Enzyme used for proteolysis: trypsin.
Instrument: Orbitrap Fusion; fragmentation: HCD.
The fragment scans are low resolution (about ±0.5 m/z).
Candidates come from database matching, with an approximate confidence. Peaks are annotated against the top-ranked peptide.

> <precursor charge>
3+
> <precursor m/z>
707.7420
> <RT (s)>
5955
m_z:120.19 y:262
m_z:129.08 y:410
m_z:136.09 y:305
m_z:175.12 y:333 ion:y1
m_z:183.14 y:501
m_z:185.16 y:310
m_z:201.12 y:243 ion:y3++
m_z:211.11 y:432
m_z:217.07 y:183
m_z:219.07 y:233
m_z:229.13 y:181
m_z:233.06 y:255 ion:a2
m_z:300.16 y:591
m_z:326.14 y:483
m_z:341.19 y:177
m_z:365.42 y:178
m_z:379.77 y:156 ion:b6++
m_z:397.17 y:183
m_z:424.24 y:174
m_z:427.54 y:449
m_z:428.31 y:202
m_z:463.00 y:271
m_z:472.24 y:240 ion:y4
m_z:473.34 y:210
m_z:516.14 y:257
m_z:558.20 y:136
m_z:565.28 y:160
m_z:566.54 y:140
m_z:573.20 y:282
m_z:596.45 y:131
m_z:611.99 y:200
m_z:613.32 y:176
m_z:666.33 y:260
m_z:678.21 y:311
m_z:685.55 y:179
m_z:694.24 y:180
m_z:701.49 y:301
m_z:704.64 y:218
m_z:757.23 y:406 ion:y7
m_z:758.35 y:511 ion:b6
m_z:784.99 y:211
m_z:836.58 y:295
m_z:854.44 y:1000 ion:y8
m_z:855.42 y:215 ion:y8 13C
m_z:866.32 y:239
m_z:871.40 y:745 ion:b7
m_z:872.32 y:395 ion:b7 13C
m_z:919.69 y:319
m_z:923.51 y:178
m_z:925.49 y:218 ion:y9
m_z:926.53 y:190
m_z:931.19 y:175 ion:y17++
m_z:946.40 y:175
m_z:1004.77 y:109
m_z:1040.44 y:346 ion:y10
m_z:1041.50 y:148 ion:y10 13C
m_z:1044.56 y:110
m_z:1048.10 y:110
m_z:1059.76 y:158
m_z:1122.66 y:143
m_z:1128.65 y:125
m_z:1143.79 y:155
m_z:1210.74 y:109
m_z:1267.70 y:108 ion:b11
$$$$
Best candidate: M[Oxidation]LIRVEIPIDAPGIDALLR (confidence 0.99)
Formula: C95H165N25O27S
Monoisotopic mass: 2120.2027 Da
Error: +0.7 ppm
Intensity explained: 33%
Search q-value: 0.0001
Neutral mass: 2120.204 Da
Order taken from the database: M1-L2, I3-E6, P8-I9, G13-D15